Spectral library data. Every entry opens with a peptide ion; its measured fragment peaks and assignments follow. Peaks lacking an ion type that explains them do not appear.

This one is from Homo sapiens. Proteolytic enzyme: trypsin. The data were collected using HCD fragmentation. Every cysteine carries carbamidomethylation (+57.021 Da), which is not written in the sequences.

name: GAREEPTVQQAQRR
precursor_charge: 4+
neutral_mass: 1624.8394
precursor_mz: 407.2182
data:
  101.072: 13  # a2
  102.056: 14  # immonium E
  112.087: 6  # immonium R-NH3
  129.066: 13  # b2
  175.119: 15  # y1
  263.125: 4  # b5-H2O^2+
  272.130: 4  # b5^2+
  285.167: 12  # b3
  286.151: 4  # internal RE
  320.656: 9  # b6^2+
  329.691: 14  # y5^2+
  361.872: 16  # y9^3+
  362.174: 6  # b7-H2O^2+
  371.180: 7  # b7^2+
  385.206: 22  # y6-NH3^2+
  386.215: 9  # a4
  393.720: 100  # y6^2+
  396.199: 11  # b4-H2O
  402.714: 58  # parent-H2O^4+
  402.965: 41  # parent-NH3^4+
  414.209: 17  # b4
  415.193: 7  # internal REE
  443.254: 83  # y7^2+
  484.773: 11  # y8-H2O^2+
  493.778: 62  # y8^2+
  513.290: 7  # y4-NH3
  515.257: 24  # a5
  525.242: 5  # b5-H2O
  533.297: 37  # y9-H2O^2+
  542.305: 66  # y9^2+
  543.253: 78  # b5
  641.349: 6  # y5-NH3
  723.343: 16  # b7-H2O
  741.354: 13  # b7
  769.408: 5  # y6-NH3
Confidence: near certain, 99%